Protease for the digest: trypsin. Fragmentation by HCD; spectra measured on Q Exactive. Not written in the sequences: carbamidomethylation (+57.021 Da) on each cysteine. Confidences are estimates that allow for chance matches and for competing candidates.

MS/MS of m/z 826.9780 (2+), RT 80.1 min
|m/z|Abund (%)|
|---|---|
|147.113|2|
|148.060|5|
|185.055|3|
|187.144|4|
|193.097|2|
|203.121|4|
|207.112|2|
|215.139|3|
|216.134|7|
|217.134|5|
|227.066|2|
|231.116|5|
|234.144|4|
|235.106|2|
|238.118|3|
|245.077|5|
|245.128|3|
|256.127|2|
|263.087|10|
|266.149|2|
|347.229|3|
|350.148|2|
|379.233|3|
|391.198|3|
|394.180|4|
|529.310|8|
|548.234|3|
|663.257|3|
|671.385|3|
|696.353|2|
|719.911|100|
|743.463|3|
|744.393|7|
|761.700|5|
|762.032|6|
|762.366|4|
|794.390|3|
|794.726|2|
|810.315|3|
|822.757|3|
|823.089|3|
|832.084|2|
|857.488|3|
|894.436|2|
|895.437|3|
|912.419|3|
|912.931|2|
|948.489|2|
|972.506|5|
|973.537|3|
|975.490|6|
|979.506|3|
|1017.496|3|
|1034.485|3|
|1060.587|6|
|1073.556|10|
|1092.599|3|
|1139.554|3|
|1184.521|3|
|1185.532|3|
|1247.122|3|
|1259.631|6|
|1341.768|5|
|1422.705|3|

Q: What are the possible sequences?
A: TLPPAISTEPSVILSK
Estimated probability: 99%

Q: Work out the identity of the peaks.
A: {"147.113": "y1", "187.144": "a2", "215.139": "b2", "216.134": "y2-H2O", "234.144": "y2", "266.149": "internal PPA", "347.229": "y3", "379.233": "internal LPPA", "671.385": "y13^2+", "719.911": "y14^2+", "743.463": "y7", "1060.587": "y10", "1341.768": "y13"}
Looks chimeric with: MVYWTDISQPSIGR (2+, m/z 826.91): b2 231.116, b3 394.180, y5 529.310, y8 857.488, y9 972.506, y10 1073.556, y11 1259.631, y12 1422.705